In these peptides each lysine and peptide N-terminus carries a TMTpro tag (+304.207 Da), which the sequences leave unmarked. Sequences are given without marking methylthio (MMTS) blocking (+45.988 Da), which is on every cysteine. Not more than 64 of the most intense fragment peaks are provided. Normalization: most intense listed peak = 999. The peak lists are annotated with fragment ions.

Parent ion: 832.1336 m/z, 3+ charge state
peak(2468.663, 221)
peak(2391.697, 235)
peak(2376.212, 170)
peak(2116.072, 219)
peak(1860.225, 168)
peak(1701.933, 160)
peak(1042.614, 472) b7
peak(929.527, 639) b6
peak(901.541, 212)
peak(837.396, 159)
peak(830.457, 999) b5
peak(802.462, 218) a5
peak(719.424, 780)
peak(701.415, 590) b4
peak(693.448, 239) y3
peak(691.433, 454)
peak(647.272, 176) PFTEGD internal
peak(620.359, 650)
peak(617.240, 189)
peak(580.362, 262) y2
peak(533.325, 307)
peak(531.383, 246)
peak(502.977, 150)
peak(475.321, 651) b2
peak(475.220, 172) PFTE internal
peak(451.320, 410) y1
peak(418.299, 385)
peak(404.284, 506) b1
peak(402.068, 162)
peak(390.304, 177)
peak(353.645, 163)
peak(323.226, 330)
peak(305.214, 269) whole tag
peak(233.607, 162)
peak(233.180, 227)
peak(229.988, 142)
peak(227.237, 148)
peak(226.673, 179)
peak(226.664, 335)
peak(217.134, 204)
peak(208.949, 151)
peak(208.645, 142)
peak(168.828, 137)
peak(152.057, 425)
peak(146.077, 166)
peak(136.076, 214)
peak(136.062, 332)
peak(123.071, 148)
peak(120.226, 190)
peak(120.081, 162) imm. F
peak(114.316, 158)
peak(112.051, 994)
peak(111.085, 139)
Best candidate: VAPEEVLPFTEGDILEK (very strong, 99%)
Explained intensity: 36% | Cleavages seen: 9 of 16 | Order not shown by the fragments: P3-E4, P8-I14

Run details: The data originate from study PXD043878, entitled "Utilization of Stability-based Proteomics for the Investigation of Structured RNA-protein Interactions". Material from Homo sapiens was analysed. Sample details: strain: LNCaP; material: nuclear lysate. The protein sample was treated with trypsin for digestion. Fragmentation: HCD; instrument: Orbitrap Exploris 480.